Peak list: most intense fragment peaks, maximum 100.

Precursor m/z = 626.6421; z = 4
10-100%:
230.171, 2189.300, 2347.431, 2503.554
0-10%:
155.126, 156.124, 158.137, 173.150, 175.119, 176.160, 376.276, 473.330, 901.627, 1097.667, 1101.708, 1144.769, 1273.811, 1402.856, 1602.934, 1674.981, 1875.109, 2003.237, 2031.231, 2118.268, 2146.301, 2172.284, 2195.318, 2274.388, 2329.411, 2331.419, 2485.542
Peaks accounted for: y1 (376.276) | y2 (473.330) | y4 (901.627) | y6 (1101.708) | b4 (1144.769) | b5 (1273.811) | b6 (1402.856) | b8 (1602.934) | b10 (2031.231) | a10 (2003.237) | parent (2503.554) | intact tag (230.171)
Peptide call: [+229.1629]-K[+229.1629]K[+229.1629]AEEEAEAK[+229.1629]PK[+229.1629]
P(correct): 90%
Mods: a TMT 6/10/11-plex tag on the N-terminus, a TMT 6/10/11-plex tag on K1, a TMT 6/10/11-plex tag on K2, a TMT 6/10/11-plex tag on K10 and a TMT 6/10/11-plex tag on K12 | Formula: C98[13C]20H200N21[15N]5O31 | Share of listed intensity explained: 51% | Bonds covered: 6 of 11 | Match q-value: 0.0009 | Source protein: Probable ATP-dependent RNA helicase DDX23 (DDX23, Q9BUQ8) | Residues: 151-162 | Residues whose order the peaks leave open: K1-E4, A7-E8, A9-K10

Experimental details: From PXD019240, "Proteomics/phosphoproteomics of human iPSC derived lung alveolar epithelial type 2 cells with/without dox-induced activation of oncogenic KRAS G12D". Material from Homo sapiens was analysed. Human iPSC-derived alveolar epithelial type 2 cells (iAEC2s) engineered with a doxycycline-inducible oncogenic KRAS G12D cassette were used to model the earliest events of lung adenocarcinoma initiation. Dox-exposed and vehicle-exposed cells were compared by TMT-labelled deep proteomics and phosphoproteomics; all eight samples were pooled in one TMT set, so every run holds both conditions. Recorded for this sample: strain: iPSC line with NKX2-1 GFP and SFTPC tdTomato reporters; material: iPSC-derived alveolar epithelial type 2 cells; genotype: doxycycline-inducible KRAS G12D in AAVS1; extract: whole proteome; tmt mix: doxycycline vs vehicle. Enzyme used for proteolysis: trypsin. Acquisition instrument: Q Exactive HF-X. The software merged each recognised isotope cluster into one peak at charge 1.